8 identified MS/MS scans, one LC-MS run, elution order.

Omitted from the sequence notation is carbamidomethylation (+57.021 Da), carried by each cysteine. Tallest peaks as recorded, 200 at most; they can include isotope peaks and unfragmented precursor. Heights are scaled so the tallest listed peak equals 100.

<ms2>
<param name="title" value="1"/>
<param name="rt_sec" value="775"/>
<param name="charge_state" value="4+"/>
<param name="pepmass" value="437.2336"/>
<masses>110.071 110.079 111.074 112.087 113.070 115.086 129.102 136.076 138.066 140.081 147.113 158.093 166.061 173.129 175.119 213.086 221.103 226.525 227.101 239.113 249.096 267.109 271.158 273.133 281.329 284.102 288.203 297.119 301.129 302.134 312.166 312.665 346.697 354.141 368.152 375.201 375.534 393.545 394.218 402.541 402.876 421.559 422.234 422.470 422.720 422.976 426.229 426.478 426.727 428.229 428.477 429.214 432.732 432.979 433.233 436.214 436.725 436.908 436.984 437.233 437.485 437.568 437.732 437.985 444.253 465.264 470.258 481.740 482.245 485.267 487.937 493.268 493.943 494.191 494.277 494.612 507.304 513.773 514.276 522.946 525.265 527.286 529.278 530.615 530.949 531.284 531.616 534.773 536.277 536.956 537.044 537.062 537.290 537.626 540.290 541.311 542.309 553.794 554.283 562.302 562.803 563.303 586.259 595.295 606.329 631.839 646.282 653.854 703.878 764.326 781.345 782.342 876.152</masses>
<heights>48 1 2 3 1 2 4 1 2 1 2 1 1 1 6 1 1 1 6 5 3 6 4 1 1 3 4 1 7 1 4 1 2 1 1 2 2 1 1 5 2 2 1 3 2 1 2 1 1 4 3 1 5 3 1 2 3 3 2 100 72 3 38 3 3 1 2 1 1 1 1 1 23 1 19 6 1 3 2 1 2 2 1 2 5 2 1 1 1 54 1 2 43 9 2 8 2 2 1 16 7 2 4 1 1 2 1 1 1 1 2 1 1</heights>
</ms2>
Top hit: HESLRPGGQSRPPTAR
Assignment confidence: high
Modified residues: none | Error: -1.6 ppm | Bonds covered: 11 of 15 | Protein: DCC-interacting protein 13-alpha (Appl1, Q8K3H0)
What each peak is:
mz,ion
110.071,imm H
111.074,imm H M+1
112.087,imm R-NH3
158.093,y1-NH3
175.119,y1
239.113,a2
249.096,b2-H2O
267.109,b2
271.158,y5(2+)
312.166,b5(2+)
312.665,b5(2+) M+1
354.141,b3
375.201,y11(3+)
375.534,y11(3+) M+1
402.541,b11(3+)
402.876,b11(3+) M+1
432.732,prec-H2O(4+)
432.979,prec-NH3(4+)
433.233,prec-NH3(4+) M+1
437.233,prec(4+)
437.485,prec(4+) M+1
437.732,prec(4+) M+2
437.985,prec(4+) M+3
444.253,y4
481.740,b9(2+)
482.245,b9(2+) M+1
485.267,y9(2+)
493.943,y14(3+)
494.277,y14(3+) M+1
494.612,y14(3+) M+2
513.773,y10(2+)
514.276,y10(2+) M+1
525.265,b10(2+)
536.956,y15(3+)
537.290,y15(3+) M+1
537.626,y15(3+) M+2
541.311,y5
553.794,y11-NH3(2+)
562.302,y11(2+)
562.803,y11(2+) M+1
563.303,y11(2+) M+2
631.839,y12-NH3(2+)

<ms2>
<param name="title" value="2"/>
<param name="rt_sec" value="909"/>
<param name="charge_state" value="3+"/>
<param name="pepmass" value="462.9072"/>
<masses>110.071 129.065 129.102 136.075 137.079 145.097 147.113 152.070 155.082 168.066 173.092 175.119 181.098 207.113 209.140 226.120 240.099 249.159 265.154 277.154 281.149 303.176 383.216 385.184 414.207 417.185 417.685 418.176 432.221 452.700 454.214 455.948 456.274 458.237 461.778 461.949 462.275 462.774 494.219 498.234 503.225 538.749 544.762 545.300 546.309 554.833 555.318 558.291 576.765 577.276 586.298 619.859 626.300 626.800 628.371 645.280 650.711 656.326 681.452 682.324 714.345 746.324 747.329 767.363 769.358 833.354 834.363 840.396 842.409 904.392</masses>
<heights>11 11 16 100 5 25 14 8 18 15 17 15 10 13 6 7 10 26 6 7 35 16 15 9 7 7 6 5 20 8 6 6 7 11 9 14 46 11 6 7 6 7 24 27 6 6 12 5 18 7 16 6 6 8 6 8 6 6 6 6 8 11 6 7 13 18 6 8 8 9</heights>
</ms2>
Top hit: ERTAQQQLEQR
Assignment confidence: high
Modified residues: none | Error: -1.0 ppm | Bonds covered: 7 of 10 | Protein: Ermin (Ermn, Q5EBJ4)
What each peak is:
mz,ion
175.119,y1
303.176,y2
414.207,y3-H2O
432.221,y3
458.237,b4
545.300,y4
586.298,b5
656.326,y5-NH3
714.345,b6
842.409,b7

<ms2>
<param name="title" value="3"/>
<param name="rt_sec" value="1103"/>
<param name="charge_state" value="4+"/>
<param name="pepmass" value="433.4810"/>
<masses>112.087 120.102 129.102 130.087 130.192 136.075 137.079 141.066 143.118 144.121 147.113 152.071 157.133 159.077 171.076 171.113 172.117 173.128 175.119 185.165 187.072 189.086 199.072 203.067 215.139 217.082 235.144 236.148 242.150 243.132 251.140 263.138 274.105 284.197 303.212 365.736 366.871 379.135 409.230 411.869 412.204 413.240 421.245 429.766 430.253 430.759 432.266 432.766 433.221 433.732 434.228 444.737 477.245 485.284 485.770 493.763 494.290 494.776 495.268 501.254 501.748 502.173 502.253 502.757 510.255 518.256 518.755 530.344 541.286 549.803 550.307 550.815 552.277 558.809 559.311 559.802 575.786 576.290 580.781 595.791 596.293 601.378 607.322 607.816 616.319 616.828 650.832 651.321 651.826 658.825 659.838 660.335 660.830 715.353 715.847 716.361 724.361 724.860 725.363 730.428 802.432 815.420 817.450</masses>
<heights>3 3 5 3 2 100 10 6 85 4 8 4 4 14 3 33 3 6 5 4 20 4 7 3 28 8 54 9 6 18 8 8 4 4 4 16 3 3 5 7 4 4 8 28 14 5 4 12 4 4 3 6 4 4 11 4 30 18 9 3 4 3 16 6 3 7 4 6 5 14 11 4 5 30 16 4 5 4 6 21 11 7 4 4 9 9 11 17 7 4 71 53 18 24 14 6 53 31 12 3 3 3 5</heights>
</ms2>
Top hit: AVIESDEEQGRTLRK
Assignment confidence: high
Modified residues: none | Error: -0.6 ppm | Bonds covered: 10 of 14 | Protein: Secernin-1 (Scrn1, Q9CZC8)
What each peak is:
mz,ion
112.087,imm R-NH3
129.102,y1-H2O
130.087,y1-NH3
143.118,a2
144.121,a2 M+1
147.113,y1
171.113,b2
172.117,b2 M+1
189.086,int(ES-CO)
199.072,int(ES-H2O)
203.067,int(SD)
215.139,int(TL)
217.082,int(ES)
243.132,int(IE)
284.197,b3
303.212,y2
365.736,y6(2+)
413.240,b4
429.766,y7(2+)
485.284,y8-H2O(2+)
485.770,y8-NH3(2+)
494.290,y8(2+)
549.803,y9-H2O(2+)
550.307,y9-H2O(2+) M+1
558.809,y9(2+)
559.311,y9(2+) M+1
607.322,y10-H2O(2+)
607.816,y10-NH3(2+)
616.319,y10(2+)
650.832,y11-H2O(2+)
651.321,y11-NH3(2+)
651.826,y11-NH3(2+) M+1
659.838,y11(2+)
660.335,y11(2+) M+1
660.830,y11(2+) M+2
715.353,y12-H2O(2+)
724.361,y12(2+)
724.860,y12(2+) M+1
725.363,y12(2+) M+2

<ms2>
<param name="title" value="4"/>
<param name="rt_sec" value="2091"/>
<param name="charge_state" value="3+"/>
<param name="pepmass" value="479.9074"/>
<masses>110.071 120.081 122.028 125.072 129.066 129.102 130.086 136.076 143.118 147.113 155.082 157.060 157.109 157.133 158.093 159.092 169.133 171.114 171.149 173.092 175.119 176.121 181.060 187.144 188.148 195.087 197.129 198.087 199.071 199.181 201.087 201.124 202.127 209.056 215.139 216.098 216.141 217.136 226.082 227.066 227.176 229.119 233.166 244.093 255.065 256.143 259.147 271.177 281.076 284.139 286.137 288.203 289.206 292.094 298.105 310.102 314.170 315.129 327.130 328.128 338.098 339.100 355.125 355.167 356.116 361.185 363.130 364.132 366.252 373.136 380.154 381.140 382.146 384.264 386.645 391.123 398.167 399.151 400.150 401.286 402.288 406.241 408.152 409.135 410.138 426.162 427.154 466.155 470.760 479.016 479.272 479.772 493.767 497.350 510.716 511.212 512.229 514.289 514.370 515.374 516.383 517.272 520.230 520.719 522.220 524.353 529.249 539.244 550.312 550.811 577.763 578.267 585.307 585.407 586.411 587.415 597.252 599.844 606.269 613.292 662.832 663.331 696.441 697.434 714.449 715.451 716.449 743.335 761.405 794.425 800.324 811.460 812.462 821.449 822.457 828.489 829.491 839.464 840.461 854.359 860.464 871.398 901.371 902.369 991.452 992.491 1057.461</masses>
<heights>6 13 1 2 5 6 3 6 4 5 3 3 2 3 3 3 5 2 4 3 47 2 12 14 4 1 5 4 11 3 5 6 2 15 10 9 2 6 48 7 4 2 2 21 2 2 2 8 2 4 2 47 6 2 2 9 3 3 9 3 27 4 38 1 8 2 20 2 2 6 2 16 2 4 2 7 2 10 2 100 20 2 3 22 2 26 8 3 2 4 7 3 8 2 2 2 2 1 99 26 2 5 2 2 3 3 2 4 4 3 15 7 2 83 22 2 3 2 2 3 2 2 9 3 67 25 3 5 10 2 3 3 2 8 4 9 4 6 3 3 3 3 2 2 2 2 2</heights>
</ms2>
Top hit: LGIPWQHSENEK
Assignment confidence: fairly high
Modified residues: none | Error: -3.1 ppm | Bonds covered: 8 of 11 | Protein: Guanine nucleotide-binding protein subunit alpha-12 (Gna12, P27600)
What each peak is:
mz,ion
110.071,imm H
129.102,y1-H2O
130.086,y1-NH3
143.118,a2
147.113,y1
159.092,imm W
171.114,b2
520.230,y8-H2O(2+)
520.719,y8-NH3(2+)
529.249,y8(2+)
577.763,y9(2+)
578.267,y9(2+) M+1
606.269,y5
662.832,y11(2+)
663.331,y11(2+) M+1
743.335,y6
854.359,y7-NH3
871.398,y7
1057.461,y8
Looks chimeric with: ENEALLLR, charge 2, m/z 479.27; its peaks: y1 175.119, b2 244.093, y2 288.203, b3 373.136, y3 401.286, y4 514.370, y5 585.407, y6 714.449

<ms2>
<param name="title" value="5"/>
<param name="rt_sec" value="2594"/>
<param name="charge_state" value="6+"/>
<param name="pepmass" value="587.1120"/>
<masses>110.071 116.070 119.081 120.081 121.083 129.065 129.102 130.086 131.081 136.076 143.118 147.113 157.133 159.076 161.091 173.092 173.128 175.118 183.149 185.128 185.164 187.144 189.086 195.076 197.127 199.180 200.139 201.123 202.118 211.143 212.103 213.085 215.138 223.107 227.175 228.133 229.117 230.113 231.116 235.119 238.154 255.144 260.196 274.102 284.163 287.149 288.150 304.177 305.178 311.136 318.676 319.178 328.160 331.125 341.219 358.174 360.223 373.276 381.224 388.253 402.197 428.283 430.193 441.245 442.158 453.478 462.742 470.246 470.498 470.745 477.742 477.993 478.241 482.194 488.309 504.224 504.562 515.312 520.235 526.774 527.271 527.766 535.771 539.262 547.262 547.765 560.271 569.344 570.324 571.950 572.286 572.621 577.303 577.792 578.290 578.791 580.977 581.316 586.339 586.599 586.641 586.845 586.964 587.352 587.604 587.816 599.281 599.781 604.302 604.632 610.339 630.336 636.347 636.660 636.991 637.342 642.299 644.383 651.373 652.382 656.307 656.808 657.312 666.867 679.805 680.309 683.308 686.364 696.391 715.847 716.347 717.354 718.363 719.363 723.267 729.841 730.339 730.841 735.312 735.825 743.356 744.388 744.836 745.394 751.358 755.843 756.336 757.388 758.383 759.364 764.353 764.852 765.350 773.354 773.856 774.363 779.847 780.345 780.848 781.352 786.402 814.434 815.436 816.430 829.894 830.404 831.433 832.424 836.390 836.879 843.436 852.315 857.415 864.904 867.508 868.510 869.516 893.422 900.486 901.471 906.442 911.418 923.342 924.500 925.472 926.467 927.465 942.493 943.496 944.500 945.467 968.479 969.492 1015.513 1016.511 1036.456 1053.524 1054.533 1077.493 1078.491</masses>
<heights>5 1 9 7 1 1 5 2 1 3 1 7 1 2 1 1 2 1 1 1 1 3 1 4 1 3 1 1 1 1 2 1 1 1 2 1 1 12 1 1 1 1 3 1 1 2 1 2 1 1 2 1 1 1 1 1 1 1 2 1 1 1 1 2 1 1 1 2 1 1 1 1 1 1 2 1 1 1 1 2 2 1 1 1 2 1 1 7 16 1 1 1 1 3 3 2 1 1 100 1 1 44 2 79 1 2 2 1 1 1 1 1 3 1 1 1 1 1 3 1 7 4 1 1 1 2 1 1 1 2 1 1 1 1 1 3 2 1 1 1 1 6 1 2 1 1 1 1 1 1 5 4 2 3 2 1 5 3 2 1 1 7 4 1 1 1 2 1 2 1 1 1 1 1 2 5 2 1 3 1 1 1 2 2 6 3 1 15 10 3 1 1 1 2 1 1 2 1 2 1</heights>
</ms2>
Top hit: FRTPSELHNDNFSLSTIAEGSHPNDDPSAPHK
Assignment confidence: fairly high
Modified residues: none | Error: -0.3 ppm | Bonds covered: 14 of 31
What each peak is:
mz,ion
110.071,imm H
120.081,imm F
121.083,imm F M+1
129.102,y1-H2O
130.086,y1-NH3
147.113,y1
274.102,int(EGS)
287.149,b2-NH3
288.150,b2-NH3 M+1
304.177,b2
305.178,b2 M+1
318.676,y6(2+)
319.178,y6(2+) M+1
381.224,y3
442.158,int(PNDD)
520.235,y15(3+)
599.281,b10(2+)
599.781,b10(2+) M+1
636.347,y6
642.299,y12-H2O(2+)
656.307,b11(2+)
656.808,b11(2+) M+1
657.312,b11(2+) M+2
679.805,y13(2+)
680.309,y13(2+) M+1
729.841,b12(2+)
730.339,b12(2+) M+1
730.841,b12(2+) M+2
735.825,y14-NH3(2+)
764.353,b13-H2O(2+)
764.852,b13-H2O(2+) M+1
765.350,b13-H2O(2+) M+2
773.354,b13(2+)
773.856,b13(2+) M+1
774.363,b13(2+) M+2
779.847,y15(2+)
780.345,y15(2+) M+1
780.848,y15(2+) M+2
781.352,y15(2+) M+3
829.894,b14(2+)
831.433,b7
836.390,y16(2+)
864.904,b15-NH3(2+)
1077.493,y10
1078.491,y10 M+1
Looks chimeric with: TQQYYDILK, charge 2, m/z 586.30; its peaks: b2 230.113, y2 260.196, b3 358.174, y4 488.309, y5 651.373, y6 814.434, y7 942.493

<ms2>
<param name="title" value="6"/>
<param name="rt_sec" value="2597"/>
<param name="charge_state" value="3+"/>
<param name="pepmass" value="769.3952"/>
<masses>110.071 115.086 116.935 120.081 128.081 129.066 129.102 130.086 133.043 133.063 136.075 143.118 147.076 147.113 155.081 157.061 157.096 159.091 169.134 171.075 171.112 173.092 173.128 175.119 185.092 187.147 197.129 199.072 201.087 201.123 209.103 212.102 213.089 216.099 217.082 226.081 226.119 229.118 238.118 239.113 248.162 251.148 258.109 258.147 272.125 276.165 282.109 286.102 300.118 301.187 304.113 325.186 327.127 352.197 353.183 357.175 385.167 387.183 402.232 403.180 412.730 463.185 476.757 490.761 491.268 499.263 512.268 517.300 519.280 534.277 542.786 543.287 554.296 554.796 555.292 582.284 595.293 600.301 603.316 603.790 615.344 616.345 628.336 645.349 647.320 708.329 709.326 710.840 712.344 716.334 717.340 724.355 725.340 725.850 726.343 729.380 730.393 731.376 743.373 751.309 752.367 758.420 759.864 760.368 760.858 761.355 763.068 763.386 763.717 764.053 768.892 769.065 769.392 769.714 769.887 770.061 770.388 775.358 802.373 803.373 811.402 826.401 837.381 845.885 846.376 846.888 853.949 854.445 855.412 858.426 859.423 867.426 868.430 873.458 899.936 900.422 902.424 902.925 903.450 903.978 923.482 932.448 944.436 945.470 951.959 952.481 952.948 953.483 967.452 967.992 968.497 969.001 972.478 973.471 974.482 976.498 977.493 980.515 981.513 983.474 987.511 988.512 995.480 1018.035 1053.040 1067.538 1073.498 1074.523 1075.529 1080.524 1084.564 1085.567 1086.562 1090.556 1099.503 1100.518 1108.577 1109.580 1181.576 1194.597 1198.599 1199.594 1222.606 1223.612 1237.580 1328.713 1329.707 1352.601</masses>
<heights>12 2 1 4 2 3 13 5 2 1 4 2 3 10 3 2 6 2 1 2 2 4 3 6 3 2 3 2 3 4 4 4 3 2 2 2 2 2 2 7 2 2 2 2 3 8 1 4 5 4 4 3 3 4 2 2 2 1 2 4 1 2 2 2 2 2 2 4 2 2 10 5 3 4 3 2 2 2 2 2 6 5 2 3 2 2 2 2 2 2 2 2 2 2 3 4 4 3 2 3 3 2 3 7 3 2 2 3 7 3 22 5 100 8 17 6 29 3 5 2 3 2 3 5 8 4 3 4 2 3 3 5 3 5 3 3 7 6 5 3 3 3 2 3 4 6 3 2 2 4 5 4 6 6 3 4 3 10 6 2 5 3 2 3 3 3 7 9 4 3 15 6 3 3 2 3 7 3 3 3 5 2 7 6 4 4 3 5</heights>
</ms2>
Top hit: GAGPEIRDAIQNPNDIQLQEK
Assignment confidence: high
Modified residues: none | Error: -1.1 ppm | Bonds covered: 10 of 20
What each peak is:
mz,ion
129.066,b2
129.102,y1-H2O
130.086,y1-NH3
147.113,y1
226.119,int(AGP)
258.147,y2-H2O
327.127,int(PND)
357.175,int(DIQ)
387.183,y3-NH3
490.761,b10(2+)
517.300,y4
534.277,y9-NH3(2+)
542.786,y9(2+)
543.287,y9(2+) M+1
554.796,b11(2+)
628.336,y5-NH3
645.349,y5
763.386,prec-H2O(3+)
763.717,prec-NH3(3+)
764.053,prec-NH3(3+) M+1
769.392,prec(3+)
867.426,b9
868.430,b9 M+1
873.458,y7
980.515,b10
981.513,b10 M+1
987.511,y8
988.512,y8 M+1
1067.538,y9-NH3
1080.524,b20(2+)
1084.564,y9
1085.567,y9 M+1
1086.562,y9 M+2
1090.556,b11-H2O
1108.577,b11
1109.580,b11 M+1
1181.576,y10-NH3
1198.599,y10
1199.594,y10 M+1
1222.606,b12
1223.612,b12 M+1

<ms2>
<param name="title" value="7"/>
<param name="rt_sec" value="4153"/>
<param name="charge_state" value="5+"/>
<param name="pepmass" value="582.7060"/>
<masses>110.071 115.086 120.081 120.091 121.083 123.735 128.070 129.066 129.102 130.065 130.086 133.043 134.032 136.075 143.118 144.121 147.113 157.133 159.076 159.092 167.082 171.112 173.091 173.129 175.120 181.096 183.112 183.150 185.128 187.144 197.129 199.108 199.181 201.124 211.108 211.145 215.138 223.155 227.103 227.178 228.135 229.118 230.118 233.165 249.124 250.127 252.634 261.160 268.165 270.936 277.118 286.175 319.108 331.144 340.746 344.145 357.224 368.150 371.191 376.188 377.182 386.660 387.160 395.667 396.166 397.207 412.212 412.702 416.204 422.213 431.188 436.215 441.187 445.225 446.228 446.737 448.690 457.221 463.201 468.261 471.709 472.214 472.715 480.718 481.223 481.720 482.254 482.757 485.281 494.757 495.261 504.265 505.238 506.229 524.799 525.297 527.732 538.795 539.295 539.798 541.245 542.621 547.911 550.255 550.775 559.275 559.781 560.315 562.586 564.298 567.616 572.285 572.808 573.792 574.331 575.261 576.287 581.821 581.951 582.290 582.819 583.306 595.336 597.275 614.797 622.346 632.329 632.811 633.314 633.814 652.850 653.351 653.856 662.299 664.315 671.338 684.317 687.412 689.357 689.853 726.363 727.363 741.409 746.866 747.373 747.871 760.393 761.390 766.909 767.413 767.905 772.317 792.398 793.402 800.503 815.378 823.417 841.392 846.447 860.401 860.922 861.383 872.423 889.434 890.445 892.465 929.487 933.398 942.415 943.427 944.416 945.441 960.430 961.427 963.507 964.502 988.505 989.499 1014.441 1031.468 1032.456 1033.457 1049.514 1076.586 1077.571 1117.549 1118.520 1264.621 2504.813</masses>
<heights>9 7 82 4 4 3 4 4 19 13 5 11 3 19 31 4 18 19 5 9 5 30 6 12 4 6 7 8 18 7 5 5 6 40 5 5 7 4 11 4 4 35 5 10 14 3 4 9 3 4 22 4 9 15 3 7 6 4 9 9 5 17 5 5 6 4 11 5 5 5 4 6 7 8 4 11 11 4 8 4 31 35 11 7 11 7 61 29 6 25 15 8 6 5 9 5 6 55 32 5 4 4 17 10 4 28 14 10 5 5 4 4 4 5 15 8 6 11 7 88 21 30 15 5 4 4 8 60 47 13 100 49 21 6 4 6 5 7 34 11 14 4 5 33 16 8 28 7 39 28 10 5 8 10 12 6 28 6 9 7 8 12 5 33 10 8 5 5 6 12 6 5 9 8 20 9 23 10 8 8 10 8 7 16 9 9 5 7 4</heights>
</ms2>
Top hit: TSDHRPVVALIDIDIFEVEAEERQK
Assignment confidence: high
Modified residues: none | Error: +0.2 ppm | Bonds covered: 17 of 24 | Protein: Synaptojanin-1 (Synj1, Q8CHC4)
What each peak is:
mz,ion
110.071,imm H
120.081,imm F
121.083,imm F M+1
129.102,y1-H2O
130.086,y1-NH3
143.118,int(VA-CO)
144.121,int(VA-CO) M+1
147.113,y1
157.133,int(AL-CO)
171.112,int(VA)
185.128,int(AL)
197.129,int(PV)
199.181,int(LI-CO)
201.124,int(ID-CO)
227.178,int(LI)
229.118,int(ID)
233.165,int(IF-CO)
249.124,int(FE-CO)
250.127,int(FE-CO) M+1
261.160,int(IF)
277.118,int(FE)
344.145,int(DID)
376.188,int(DIF)
422.213,y10(3+)
436.215,y7-H2O(2+)
445.225,y7(2+)
446.737,b8(2+)
482.254,b9(2+)
482.757,b9(2+) M+1
494.757,y8(2+)
495.261,y8(2+) M+1
538.795,b10(2+)
539.295,b10(2+) M+1
539.798,b10(2+) M+2
559.275,y9(2+)
559.781,y9(2+) M+1
560.315,y4
595.336,b11(2+)
597.275,b5
632.811,y10(2+)
633.314,y10(2+) M+1
633.814,y10(2+) M+2
652.850,b12(2+)
653.351,b12(2+) M+1
653.856,b12(2+) M+2
689.357,y5
746.866,y12(2+)
747.373,y12(2+) M+1
747.871,y12(2+) M+2
760.393,y6
761.390,y6 M+1
766.909,b14(2+)
767.413,b14(2+) M+1
793.402,b7
860.922,y14(2+)
889.434,y7
890.445,y7 M+1
892.465,b8
963.507,b9
964.502,b9 M+1
988.505,y8
1076.586,b10
1117.549,y9
1264.621,y10

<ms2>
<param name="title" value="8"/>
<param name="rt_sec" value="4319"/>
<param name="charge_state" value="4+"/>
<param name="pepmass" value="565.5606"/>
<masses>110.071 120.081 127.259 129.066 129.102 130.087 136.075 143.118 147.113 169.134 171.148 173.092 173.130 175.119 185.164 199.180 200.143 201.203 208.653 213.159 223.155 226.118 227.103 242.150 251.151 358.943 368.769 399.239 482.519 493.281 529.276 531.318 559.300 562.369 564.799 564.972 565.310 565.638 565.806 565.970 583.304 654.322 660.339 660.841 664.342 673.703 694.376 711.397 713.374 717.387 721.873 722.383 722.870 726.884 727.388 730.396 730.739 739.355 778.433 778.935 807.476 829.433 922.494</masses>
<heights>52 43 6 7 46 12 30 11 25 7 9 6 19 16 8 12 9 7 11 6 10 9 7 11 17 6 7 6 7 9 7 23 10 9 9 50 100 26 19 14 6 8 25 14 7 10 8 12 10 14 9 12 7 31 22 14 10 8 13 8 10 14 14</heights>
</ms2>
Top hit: AGLLQRALEHFTDLYDIKR
Assignment confidence: fairly high
Modified residues: none | Error: -1.7 ppm | Bonds covered: 8 of 18
What each peak is:
mz,ion
110.071,imm H
120.081,imm F
129.066,b2
136.075,imm Y
175.119,y1
200.143,y3-NH3(2+)
208.653,y3(2+)
242.150,b3
531.318,y4
694.376,y5
726.884,b13(2+)
727.388,b13(2+) M+1
807.476,y6
922.494,y7

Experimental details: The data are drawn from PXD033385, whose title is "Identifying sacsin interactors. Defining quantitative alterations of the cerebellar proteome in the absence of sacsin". Species in the dataset: Homo sapiens and Mus musculus. Proteins were proteolysed with trypsin. Fragmentation: HCD.